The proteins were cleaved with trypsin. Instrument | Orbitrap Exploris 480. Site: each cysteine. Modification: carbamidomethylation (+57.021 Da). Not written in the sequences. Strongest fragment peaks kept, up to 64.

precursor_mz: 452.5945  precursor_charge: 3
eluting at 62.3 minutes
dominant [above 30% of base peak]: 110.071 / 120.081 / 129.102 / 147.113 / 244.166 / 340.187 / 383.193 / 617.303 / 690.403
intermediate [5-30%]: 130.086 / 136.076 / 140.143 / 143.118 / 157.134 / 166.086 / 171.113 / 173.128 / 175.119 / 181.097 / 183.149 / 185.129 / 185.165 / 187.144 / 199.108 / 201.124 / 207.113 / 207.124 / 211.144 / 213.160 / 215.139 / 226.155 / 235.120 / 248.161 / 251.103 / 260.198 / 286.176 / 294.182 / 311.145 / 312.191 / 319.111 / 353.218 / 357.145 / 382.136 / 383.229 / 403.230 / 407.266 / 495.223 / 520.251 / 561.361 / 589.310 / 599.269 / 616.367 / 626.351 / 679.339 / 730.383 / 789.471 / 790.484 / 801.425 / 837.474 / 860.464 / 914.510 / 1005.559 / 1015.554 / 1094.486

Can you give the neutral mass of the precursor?
1354.762 Da; that is (m/z − 1.00728) times 3.

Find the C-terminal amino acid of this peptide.
K (lysine).

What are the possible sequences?
PTIAIPHPLGDPK, 99%

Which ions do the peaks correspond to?
244.166: y2
617.303: int. PHPLGD
129.102: y1-H2O
147.113: y1
383.193: int. PLGD
110.071: Imm-H
171.113: a2
626.351: y6
199.108: b2
130.086: y1-NH3
860.464: y8
383.229: b4
226.155: y2-H2O
181.097: b2-H2O
286.176: int. TIA
294.182: b3-H2O
312.191: b3

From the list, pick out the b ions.
b2, b3 and b4.

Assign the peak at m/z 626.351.
The peak at m/z 626.351 comes from y6, that is, the last 6 residues (PLGDPK), charge 1+.

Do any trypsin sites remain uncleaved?
Count: 0.

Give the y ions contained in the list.
y1, y2, y6 and y8.